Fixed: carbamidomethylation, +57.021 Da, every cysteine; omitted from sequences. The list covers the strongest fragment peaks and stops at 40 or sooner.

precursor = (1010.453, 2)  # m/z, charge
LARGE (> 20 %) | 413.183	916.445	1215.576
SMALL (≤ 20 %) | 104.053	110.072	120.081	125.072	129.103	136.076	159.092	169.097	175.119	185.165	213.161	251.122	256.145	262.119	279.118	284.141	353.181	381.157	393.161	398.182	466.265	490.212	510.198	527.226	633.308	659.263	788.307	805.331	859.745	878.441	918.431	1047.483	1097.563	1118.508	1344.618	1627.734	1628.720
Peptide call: MFNPWEPAMPWSGQWR
Conf.: 99%
Modified residues: none | Elemental formula: C95H126N24O22S2 | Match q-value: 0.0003
Assignments:
immonium M: 104.053
immonium F: 120.081
immonium W: 159.092
int PA: 169.097
y1: 175.119
a2: 251.122
int PW-CO: 256.145
int FN: 262.119
b2: 279.118
int PW: 284.141
b3: 393.161
int NPW: 398.182
int PWE: 413.183
b4: 490.212
int NPWE: 527.226
y5: 633.308
b5-NH3: 659.263
b6-NH3: 788.307
b6: 805.331
y7: 916.445
y8: 1047.483
y9: 1118.508
y10: 1215.576
y11: 1344.618
y13: 1627.734

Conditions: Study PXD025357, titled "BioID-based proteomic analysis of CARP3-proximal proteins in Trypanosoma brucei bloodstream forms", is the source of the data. Species: Trypanosoma brucei. Recorded for this sample: material: cells; time: bloodstream form. The digestion used trypsin. Spectra were acquired on Q Exactive. Processing: isotope clusters collapsed and converted to charge 1; other peaks left as measured.